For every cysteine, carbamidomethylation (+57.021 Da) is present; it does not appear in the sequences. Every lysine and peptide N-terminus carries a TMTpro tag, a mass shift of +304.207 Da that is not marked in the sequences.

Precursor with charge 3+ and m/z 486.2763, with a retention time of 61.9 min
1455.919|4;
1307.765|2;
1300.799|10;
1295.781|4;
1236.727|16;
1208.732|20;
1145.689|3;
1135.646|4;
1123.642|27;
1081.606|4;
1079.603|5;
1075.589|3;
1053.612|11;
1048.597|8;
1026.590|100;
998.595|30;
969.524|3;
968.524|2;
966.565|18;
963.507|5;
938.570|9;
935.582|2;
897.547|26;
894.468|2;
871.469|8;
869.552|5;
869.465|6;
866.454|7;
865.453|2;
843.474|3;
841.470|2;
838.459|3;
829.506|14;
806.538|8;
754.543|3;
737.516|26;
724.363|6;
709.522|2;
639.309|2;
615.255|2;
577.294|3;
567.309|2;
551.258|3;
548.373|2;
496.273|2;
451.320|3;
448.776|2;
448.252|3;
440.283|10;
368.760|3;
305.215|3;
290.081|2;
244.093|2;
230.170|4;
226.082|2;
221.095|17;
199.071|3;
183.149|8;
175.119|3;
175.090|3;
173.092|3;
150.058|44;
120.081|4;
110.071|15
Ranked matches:
  KCEPIAM 98%
Chemical formula: C51[13C]14H111N11[15N]4O17S2
Theoretical neutral mass: 1455.8075 Da
Intensity explained: 57%
Bond coverage: 6 of 6
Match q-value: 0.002
Protein's organism: Rattus norvegicus
Termini: one end was not made by the enzyme
Peak assignments: 150.058 y1+ | 221.095 y2+ | 737.516 b1+ | 897.547 b2+ | 1026.590 b3+ | 1123.642 b4+ | 1236.727 b5+ | 1307.765 b6+ | 709.522 a1+ | 869.552 a2+ | 998.595 a3+ | 1208.732 a5+ | 290.081 CE internal | 305.215 whole tag

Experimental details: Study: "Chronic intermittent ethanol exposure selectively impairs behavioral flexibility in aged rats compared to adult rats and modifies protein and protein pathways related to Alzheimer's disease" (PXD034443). Sample species: Rattus norvegicus. Recorded for this sample: material: hippocampus; time: young adult (8 weeks old at start); tmt mix: ethanol gavage and water gavage rats; fraction: 5. Cleaved with trypsin. The experiment used Q Exactive HF as its mass spectrometer.